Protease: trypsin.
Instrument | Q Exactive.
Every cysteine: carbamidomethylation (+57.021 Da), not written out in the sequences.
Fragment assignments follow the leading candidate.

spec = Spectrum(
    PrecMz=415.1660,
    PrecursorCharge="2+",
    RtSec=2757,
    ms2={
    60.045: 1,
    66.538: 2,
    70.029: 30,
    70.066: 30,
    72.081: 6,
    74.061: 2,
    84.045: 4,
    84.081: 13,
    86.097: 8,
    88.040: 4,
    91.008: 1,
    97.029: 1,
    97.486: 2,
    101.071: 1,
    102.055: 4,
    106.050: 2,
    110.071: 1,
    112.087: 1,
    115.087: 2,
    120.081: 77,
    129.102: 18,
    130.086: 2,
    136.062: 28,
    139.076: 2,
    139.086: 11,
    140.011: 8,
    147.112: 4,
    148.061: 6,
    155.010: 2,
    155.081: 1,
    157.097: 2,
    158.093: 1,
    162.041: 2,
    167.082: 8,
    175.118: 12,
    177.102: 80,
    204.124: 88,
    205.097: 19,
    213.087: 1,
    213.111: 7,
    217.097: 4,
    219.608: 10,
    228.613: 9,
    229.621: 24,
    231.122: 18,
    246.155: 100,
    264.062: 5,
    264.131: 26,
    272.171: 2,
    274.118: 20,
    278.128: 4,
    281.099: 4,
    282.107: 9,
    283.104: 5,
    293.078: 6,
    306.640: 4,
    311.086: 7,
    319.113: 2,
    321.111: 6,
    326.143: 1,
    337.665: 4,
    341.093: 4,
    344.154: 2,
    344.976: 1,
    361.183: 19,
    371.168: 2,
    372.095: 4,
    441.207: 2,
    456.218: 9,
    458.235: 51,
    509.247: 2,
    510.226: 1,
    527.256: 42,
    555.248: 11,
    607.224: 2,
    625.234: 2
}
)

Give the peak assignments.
[(70.066, "immonium P"), (88.040, "immonium D"), (112.087, "immonium R-NH3"), (120.081, "immonium F"), (158.093, "y1-NH3"), (175.118, "y1"), (177.102, "a2"), (205.097, "b2"), (213.087, "int PD"), (229.621, "y4²⁺"), (246.155, "y2"), (264.131, "y5-H3PO4²⁺"), (274.118, "b3-H3PO4"), (337.665, "y6-H3PO4²⁺"), (344.154, "y3-NH3"), (361.183, "y3"), (371.168, "b4-H3PO4"), (372.095, "b3"), (441.207, "y4-NH3"), (458.235, "y4"), (527.256, "y5-H3PO4"), (607.224, "y5-H2O"), (625.234, "y5")]

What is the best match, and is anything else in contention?
GFS[Phospho]PDAR (very high, 99%)

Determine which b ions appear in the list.
b2 and b3.

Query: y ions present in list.
y1, y2, y3, y4 and y5.